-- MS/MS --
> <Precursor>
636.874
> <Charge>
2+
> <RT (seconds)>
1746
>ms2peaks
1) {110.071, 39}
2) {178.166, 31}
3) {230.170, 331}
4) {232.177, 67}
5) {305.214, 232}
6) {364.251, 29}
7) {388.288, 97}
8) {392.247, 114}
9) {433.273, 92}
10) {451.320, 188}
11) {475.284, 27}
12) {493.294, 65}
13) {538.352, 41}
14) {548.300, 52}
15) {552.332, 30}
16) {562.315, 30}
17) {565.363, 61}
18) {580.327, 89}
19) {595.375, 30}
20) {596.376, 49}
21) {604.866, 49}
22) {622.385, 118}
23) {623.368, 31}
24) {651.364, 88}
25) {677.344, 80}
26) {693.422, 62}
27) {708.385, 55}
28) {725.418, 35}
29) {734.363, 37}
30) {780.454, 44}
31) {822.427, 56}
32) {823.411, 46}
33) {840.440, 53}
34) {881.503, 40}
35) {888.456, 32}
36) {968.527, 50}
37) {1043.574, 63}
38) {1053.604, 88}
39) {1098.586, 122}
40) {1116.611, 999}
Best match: [+304.2071]-STSAGNK[+304.2071]
Estimated confidence: 99%
Elemental formula: C41[13C]14H95N11[15N]4O18 | Bond coverage: 6 of 6 | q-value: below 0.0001 | Protein's organism: Mus musculus | Observed mass: 1271.733 Da
Peak annotations: 305.214 -> tag ion | 364.251 -> a1 | 392.247 -> b1 | 451.320 -> y1 | 475.284 -> b2-H2O | 493.294 -> b2 | 552.332 -> a3 | 562.315 -> b3-H2O | 565.363 -> y2 | 580.327 -> b3 | 622.385 -> y3 | 623.368 -> a4 | 651.364 -> b4 | 693.422 -> y4 | 708.385 -> b5 | 780.454 -> y5 | 822.427 -> b6 | 881.503 -> y6

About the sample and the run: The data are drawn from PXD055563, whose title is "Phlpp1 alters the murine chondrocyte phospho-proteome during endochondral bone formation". The sample was prepared from Mus musculus. Experimental condition: material: chondrocytes; extract: total protein (unenriched); fraction: 06. Digest: trypsin. Acquisition instrument: Orbitrap Fusion Lumos.